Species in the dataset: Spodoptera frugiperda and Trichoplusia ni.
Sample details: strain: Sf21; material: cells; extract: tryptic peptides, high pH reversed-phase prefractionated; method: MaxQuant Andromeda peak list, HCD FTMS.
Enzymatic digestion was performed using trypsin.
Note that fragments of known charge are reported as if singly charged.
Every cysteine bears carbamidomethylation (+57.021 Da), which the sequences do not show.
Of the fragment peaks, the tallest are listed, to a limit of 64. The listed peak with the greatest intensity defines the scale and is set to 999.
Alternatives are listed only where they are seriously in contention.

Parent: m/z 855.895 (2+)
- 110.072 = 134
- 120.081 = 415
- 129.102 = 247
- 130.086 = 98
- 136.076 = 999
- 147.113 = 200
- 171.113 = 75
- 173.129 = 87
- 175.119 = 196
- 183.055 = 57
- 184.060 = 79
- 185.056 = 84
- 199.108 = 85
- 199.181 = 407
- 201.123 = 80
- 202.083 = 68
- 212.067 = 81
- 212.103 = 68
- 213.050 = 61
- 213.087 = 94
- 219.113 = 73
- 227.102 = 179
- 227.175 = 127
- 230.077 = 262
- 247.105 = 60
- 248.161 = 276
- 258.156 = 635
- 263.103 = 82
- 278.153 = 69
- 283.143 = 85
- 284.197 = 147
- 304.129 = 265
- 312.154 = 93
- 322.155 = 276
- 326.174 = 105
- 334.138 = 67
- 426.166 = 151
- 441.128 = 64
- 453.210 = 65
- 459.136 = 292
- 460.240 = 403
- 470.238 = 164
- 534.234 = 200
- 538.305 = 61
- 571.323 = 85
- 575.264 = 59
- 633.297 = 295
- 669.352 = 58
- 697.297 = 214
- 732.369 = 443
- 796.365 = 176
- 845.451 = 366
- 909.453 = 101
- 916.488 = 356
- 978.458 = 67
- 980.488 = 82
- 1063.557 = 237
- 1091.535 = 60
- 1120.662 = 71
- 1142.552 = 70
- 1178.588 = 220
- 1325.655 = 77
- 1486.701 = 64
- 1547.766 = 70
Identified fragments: y1 +R (175.12), y2 +M[Oxidation] (322.16), y4 +PD (534.23), y5 +Y (697.30), y6 +V (796.37), y7 +I (909.45), y8 +A (980.49), y2-CH4SO (258.16), y4-CH4SO (470.24), y5-CH4SO (633.30), y6-CH4SO (732.37), y7-CH4SO (845.45), y8-CH4SO (916.49), y9-CH4SO (1063.56), y10-CH4SO (1178.59), y11-CH4SO (1325.66), b3-H2O (304.13), internal AIV (284.20), internal DFA (334.14), internal YFD (426.17), immonium F (120.08), immonium Y (136.08)
Top hit: GTYFDFAIVYPDM[Oxidation]R
Assignment confidence: very strong
Also possible: nothing close
Modified residues: oxidation on M13; Molecular formula: C80H111N17O23S; Intensity explained: 55%; Cleavages seen: 7 of 13; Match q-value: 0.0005; Order not shown by the fragments: G1-F6, P11-D12